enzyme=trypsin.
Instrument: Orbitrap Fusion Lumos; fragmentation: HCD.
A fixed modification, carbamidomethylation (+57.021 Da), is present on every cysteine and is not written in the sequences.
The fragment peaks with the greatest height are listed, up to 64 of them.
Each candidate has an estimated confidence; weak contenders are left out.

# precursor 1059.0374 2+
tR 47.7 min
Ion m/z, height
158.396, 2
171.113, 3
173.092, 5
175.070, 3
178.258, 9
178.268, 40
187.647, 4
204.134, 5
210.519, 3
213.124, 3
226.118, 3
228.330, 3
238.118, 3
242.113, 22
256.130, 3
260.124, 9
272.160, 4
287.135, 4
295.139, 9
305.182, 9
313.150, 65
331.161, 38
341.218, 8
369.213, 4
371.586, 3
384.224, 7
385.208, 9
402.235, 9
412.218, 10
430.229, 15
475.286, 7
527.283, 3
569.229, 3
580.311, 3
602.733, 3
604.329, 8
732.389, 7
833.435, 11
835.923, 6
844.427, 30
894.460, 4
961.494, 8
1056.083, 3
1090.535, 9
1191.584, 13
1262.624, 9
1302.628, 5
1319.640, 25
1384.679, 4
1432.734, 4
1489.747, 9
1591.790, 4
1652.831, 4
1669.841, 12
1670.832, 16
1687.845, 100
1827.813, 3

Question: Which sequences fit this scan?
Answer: SATAVPTGLGATEQTQEGLTGK
Match confidence: 99%
Other contenders: n/a

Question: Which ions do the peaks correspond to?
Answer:
  1687.85 y17
  313.15 b4-H2O
  331.16 b4
  844.43 y17++
  1319.64 y13
  242.11 b3-H2O
  1670.83 y17-NH3
  430.23 b5
  1191.58 y11
  1669.84 y17-H2O
  833.44 y8
  412.22 b5-H2O
  1090.54 y10
  260.12 b3
  1262.62 y12
  1489.75 y15
  305.18 y3
  402.24 a5
  961.49 y9
  604.33 y6
  732.39 y7
  475.29 y5
  173.09 int. AT
  204.13 y2
  369.21 int. TAVP
  272.16 int. TAV
  1432.73 y14
  256.13 int. PTG
  527.28 b6
  238.12 int. PTG-H2O
  171.11 int. AV